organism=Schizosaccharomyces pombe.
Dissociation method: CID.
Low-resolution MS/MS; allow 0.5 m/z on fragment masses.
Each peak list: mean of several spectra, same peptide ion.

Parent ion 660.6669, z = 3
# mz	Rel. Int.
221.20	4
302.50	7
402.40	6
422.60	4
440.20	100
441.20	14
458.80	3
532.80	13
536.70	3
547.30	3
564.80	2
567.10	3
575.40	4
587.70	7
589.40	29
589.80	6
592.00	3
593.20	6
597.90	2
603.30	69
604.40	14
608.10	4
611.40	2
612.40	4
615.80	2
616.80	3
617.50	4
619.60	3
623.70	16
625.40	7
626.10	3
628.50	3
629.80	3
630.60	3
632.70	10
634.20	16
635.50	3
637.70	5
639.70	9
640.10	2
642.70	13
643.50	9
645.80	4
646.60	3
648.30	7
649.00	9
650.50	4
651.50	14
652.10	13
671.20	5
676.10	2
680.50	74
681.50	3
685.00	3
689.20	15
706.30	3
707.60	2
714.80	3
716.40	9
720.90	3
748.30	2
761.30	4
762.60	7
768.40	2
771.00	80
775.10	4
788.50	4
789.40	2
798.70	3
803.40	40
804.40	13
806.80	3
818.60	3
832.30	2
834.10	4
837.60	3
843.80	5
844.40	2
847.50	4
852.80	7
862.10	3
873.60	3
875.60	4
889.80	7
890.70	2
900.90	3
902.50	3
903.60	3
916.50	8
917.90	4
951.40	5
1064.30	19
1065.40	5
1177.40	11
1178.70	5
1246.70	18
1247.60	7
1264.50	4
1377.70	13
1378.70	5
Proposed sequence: FEGYDPQNLISIYPPAR
Est. probability: 0.99
Lower-ranked matches: none found
Bond coverage: 7 of 16; Source protein: Nucleoporin nup132 (nup132, Q9UTH0); Position in protein: 1105-1121; Taxon: Schizosaccharomyces pombe; Order not fixed by the main ion series: F1-D5, P6-N8, P14-R17
Ions assigned:
| m/z | ion |
|---|---|
| 440.20 | y4 |
| 441.20 | y4 M+1 |
| 458.80 | y8 2+ |
| 532.80 | b9 2+ |
| 589.40 | b10 2+ |
| 603.30 | y5 |
| 604.40 | y5 M+1 |
| 623.70 | b11-H2O 2+ |
| 632.70 | b11 2+ |
| 680.50 | b12-H2O 2+ |
| 685.00 | y12 2+ |
| 689.20 | b12 2+ |
| 716.40 | y6 |
| 771.00 | b13 2+ |
| 803.40 | y7 |
| 804.40 | y7 M+1 |
| 916.50 | y8 |
| 951.40 | b8 |
| 1064.30 | b9 |
| 1065.40 | b9 M+1 |
| 1177.40 | b10 |
| 1264.50 | b11 |
| 1377.70 | b12 |
| 1378.70 | b12 M+1 |